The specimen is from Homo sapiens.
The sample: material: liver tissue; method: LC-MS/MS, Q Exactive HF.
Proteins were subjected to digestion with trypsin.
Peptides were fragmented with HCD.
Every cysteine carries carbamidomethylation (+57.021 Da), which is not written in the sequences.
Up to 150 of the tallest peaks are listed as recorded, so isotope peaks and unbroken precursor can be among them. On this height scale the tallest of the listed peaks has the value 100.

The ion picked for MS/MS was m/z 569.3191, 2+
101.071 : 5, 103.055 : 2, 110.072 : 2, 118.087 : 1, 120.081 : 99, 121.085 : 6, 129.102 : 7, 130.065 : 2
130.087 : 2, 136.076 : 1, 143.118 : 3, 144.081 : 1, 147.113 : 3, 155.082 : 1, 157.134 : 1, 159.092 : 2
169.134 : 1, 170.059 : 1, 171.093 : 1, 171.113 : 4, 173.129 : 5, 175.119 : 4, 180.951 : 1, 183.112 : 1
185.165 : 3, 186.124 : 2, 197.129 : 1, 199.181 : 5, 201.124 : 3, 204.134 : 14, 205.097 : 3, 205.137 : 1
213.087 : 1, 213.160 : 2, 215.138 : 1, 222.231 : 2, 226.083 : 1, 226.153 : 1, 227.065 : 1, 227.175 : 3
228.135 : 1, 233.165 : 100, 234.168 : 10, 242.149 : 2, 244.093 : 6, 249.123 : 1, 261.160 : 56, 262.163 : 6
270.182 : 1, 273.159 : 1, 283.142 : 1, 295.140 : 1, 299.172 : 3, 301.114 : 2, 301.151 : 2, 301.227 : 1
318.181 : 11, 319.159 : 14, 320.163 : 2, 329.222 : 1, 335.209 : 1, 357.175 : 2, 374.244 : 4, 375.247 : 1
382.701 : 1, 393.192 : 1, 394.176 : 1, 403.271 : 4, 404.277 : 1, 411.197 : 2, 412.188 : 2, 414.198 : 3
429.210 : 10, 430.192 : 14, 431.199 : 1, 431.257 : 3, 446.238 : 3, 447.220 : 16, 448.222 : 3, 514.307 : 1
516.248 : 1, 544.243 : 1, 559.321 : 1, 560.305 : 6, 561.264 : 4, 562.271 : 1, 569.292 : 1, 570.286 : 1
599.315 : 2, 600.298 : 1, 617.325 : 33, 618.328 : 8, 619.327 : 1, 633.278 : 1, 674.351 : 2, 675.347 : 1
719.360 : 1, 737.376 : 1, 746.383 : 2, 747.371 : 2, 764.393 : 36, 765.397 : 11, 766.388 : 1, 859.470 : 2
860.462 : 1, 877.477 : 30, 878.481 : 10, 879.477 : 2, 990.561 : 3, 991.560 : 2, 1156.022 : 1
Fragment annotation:
ion	m/z
Q immonium	101.071
F immonium	120.081
F immonium iso1	121.085
y1-H2O	129.102
y1-NH3	130.087
int(GI-CO)	143.118
y1	147.113
int(GI)	171.113
y2-H2O	186.124
int(LL-CO)	199.181
y2	204.134
int(FG)	205.097
y2 iso1	205.137
int(LL)	227.175
a2	233.165
a2 iso1	234.168
int(IQ)	242.149
int(QD)	244.093
b2	261.160
b2 iso1	262.163
int(GIQ)	299.172
int(QDG)	301.114
y3-H2O	301.151
int(LFG)	318.181
y3	319.159
y3 iso1	320.163
int(IQD)	357.175
b3	374.244
b3 iso1	375.247
y7²⁺	382.701
int(GIQD)	414.198
y4-H2O	429.210
y4-NH3	430.192
y4-NH3 iso1	431.199
int(FGIQ)	446.238
y4	447.220
y4 iso1	448.222
y5	560.305
y6-H2O	599.315
y6-NH3	600.298
y6	617.325
y6 iso1	618.328
y6 iso2	619.327
y7-H2O	746.383
y7-NH3	747.371
y7	764.393
y7 iso1	765.397
y8-H2O	859.470
y8	877.477
y8 iso1	878.481
y8 iso2	879.477
y9	990.561
y9 iso1	991.560
ID: FLLFGIQDGK - 0.70 or FLLFGLQN[Deamidated]GK - 0.20
Different peptides fit this precursor.